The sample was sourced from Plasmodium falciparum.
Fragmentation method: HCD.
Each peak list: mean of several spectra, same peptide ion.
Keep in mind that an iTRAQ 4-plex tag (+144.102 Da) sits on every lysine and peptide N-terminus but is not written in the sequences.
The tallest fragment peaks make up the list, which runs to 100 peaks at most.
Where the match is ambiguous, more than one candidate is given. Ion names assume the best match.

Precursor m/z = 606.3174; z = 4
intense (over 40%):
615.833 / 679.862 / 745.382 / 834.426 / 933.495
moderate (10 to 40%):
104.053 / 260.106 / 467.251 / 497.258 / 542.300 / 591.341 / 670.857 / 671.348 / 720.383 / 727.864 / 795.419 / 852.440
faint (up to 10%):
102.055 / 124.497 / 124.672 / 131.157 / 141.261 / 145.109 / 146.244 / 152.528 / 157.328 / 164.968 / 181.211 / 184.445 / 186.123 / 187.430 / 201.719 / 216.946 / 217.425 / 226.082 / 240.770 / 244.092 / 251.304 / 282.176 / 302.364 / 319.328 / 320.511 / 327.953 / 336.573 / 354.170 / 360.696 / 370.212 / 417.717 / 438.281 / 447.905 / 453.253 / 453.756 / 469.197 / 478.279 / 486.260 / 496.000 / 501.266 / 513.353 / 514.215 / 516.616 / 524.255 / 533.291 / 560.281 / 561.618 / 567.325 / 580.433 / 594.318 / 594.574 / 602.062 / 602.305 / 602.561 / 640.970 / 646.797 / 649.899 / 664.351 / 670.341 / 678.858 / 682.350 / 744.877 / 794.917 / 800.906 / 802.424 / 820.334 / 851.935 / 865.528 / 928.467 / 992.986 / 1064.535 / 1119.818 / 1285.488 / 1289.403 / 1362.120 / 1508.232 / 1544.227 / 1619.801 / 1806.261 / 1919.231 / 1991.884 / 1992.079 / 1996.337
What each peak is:
438.281,y2
567.325,y3
682.350,y4
542.300,y6^2
615.833,y7^2
679.862,y8^2
745.382,y9^2
497.258,y9^3
794.917,y10^2
851.935,y11^2
591.341,b3
720.383,b4
834.426,b5
933.495,b6
1064.535,b7
928.467,b12^2
992.986,b13^2
664.351,y4-H2O
533.291,y6-H2O^2
670.857,y8-H2O^2
671.348,y8-NH3^2
602.062,parent-NH3^4
226.082,int(EN-H2O)
244.092,int(EN)
260.106,int(MQ)
102.055,imm. E
104.053,imm. M
145.109,intact tag
602.305,parent-NH3^4 isotope
602.561,parent-NH3^4 2nd isotope
795.419,y10^2 isotope
852.440,y11^2 isotope
Candidates: {"FWLENVMQFEKDEFK": "firm, 99%"}
Mods: only the fixed ones | Monoisotopic mass: 2421.2404 Da | Order taken from the database: F1-L3, E10-K11, F14-K15